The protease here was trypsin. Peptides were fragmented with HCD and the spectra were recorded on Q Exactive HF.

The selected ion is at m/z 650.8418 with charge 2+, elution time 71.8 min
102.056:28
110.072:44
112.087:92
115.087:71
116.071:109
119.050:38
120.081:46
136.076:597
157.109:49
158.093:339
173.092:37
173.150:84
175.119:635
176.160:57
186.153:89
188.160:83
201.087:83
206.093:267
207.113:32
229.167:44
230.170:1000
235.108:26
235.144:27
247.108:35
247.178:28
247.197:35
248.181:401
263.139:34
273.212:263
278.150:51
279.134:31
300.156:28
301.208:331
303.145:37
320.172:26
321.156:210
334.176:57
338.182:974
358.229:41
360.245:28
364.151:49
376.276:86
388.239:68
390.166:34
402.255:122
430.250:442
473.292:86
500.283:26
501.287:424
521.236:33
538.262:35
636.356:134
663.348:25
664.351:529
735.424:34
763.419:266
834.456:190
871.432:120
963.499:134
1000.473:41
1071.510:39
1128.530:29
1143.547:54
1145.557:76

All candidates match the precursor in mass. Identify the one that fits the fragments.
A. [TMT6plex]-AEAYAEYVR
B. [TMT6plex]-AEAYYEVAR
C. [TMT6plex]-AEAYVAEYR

(C)
In terms of matched b and y ions, the counts are 7 for A, 7 for B and 12 for C.

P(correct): 99%
Peaks accounted for:
175.119: y1
338.182: y2
538.262: y4
871.432: y7
1000.473: y8
301.208: b1
430.250: b2
501.287: b3
664.351: b4
763.419: b5
834.456: b6
963.499: b7
157.109: y1-H2O
158.093: y1-NH3
320.172: y2-H2O
321.156: y2-NH3
521.236: y4-NH3
273.212: a1
402.255: a2
473.292: a3
636.356: a4
735.424: a5
173.092: int. EA-CO
201.087: int. EA
207.113: int. AY-CO
235.108: int. AY
235.144: int. YV-CO
263.139: int. YV
300.156: int. VAE
334.176: int. AYV
364.151: int. EAY
102.056: imm E
112.087: imm R-NH3
136.076: imm Y
230.170: whole tag